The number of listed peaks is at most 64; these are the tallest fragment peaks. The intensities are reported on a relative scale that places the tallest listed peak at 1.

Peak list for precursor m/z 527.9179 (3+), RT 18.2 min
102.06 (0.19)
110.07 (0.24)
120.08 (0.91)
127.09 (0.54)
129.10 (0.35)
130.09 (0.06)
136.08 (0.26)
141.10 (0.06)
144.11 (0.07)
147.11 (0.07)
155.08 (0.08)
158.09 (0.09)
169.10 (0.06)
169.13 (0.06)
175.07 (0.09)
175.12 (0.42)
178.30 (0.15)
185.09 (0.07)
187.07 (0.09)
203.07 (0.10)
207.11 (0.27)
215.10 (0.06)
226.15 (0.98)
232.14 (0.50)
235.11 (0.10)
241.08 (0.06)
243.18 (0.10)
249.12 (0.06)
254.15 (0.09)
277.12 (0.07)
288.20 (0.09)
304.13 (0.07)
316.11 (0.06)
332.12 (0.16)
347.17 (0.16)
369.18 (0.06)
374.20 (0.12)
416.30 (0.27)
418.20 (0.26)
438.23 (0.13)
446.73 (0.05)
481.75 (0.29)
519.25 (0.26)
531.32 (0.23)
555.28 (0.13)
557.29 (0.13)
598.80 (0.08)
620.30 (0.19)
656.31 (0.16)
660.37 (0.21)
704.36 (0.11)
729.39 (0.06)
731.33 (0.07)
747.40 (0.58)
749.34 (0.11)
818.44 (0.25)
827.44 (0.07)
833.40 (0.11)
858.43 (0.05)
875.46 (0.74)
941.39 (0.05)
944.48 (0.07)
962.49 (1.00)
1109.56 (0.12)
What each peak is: y1 +R (175.12), y2 +G (232.14), y3 +D (347.17), y4 +A (418.20), y5 +T (519.25), y6 +T (620.30), y7 +E (749.34), b5 (557.29), b6 +F (704.36), b7 +E (833.40), y1-NH3 (158.09), y7-H2O (731.33), b3-H2O++ (141.10), internal-GEE (316.11), imm(E) (102.06), imm(F) (120.08)
First choice: KLGEEFEETTADGR
Est. probability: 0.99
PTMs: none
Molecular formula: C66H104N18O27
Precursor error: +0.0 ppm
Backbone bonds with an ion: 9 of 13
Order not shown by the fragments: K1-E5

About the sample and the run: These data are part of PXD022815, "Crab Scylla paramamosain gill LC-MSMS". Derived from Scylla paramamosain. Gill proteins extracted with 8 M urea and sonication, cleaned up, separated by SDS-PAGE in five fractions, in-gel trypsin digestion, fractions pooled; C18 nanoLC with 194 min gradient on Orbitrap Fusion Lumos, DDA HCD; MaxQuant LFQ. The digesting enzyme was trypsin. Fragment spectra were generated by HCD and measured on Orbitrap Fusion Lumos.